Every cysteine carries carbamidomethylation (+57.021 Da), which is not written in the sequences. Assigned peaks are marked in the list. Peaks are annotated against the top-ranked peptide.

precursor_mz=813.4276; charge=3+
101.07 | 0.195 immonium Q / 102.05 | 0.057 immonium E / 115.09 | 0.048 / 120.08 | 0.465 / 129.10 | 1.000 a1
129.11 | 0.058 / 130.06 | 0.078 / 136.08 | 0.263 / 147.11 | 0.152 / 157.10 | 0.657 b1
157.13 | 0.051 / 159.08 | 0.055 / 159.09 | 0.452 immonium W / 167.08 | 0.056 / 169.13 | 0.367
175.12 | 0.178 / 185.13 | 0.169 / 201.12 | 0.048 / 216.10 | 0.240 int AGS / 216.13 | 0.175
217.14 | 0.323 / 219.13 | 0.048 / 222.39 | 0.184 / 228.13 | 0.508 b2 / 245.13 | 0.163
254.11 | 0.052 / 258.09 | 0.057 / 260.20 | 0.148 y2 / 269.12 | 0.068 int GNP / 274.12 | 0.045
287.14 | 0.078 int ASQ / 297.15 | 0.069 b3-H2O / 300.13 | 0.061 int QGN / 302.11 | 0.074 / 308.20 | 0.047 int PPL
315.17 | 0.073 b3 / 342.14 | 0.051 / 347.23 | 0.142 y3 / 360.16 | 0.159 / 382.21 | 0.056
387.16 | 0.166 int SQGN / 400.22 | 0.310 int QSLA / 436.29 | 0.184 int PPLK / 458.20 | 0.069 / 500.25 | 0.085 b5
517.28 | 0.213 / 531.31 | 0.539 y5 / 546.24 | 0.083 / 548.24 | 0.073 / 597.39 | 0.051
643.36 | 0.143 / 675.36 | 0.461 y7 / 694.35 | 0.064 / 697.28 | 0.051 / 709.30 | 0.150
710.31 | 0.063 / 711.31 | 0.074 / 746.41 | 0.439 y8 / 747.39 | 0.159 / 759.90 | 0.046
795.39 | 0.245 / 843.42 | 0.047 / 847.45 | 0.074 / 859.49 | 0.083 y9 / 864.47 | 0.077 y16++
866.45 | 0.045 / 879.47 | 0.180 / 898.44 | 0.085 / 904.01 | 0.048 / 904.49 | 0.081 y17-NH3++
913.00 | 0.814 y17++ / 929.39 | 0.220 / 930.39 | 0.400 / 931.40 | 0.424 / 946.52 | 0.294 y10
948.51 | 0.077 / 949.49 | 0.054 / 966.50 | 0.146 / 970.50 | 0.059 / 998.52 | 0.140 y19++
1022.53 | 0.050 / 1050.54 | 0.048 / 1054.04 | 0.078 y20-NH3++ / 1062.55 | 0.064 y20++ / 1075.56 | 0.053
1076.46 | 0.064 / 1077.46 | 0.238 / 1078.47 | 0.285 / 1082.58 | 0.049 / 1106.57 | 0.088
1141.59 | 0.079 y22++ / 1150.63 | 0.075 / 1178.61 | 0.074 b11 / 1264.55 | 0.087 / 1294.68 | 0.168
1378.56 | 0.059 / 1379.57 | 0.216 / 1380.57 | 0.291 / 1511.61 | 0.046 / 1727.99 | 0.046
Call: (+43.01)-LASQGNPPLKEWQSLAGSPSSKL
P(correct): 0.99
Calculated mass: 2437.2601 Da
Bonds covered: 15 of 22
Protein: Peroxisomal bifunctional enzyme (EHHADH, Q08426)
Species: Homo sapiens
Neutral mass: 2437.261 Da

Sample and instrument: Sample organism: Homo sapiens. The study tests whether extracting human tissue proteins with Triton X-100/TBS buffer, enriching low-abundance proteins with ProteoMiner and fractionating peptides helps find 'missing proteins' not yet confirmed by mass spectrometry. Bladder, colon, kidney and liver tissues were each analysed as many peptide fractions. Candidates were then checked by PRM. Fragmented by HCD.